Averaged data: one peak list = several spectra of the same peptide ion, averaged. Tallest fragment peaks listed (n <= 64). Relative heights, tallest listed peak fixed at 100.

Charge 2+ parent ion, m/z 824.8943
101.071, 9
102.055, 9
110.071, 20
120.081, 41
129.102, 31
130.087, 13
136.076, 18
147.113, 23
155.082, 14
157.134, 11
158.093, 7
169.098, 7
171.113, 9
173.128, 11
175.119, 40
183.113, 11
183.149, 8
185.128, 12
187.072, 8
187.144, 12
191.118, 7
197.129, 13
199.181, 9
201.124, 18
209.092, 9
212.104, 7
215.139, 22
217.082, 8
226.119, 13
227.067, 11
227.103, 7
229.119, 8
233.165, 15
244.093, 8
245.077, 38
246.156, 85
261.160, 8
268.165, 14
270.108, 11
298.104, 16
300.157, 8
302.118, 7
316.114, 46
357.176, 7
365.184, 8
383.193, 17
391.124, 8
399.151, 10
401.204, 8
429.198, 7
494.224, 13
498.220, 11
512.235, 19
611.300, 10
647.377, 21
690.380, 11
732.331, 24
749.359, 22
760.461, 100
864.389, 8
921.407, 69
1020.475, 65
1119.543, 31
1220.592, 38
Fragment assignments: 175.119 y_1 +R, 246.156 y_2 +A, 749.359 y_6, 864.389 y_7 +D, 921.407 y_8 +G, 1020.475 y_9 +V, 1119.543 y_10 +V, 1220.592 y_11 +T, 245.077 b_2 +ED, 316.114 b_3 +A, 429.198 b_4 +L, 158.093 y_1-17, 732.331 y_6-17, 227.067 b_2-18, 298.104 b_3-18, 512.235 b_5-18, 611.300 b_6-18, 102.055 a_1, 217.082 a_2, 401.204 a_4, 157.134 int(AL-28), 171.113 int(LG), 173.128 int(TV-28), 183.113 int(TV-18), 185.128 int(AL), 187.072 int(DA), 187.144 int(LT-28), 197.129 int(LT-18), 201.124 int(TV), 215.139 int(LT), 244.093 int(GDA), 300.157 int(DAL), 357.176 int(LGDA), 391.124 int(GDW[Dioxidation])
Proposed sequence: EDALTVVGDW[Dioxidation]LGDAR (99%)
Bond coverage: 10 of 14
Species: Escherichia coli
Order not shown by the fragments: E1-D2, W10-D13

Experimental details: This sample is of Escherichia coli origin. These are HCD spectra.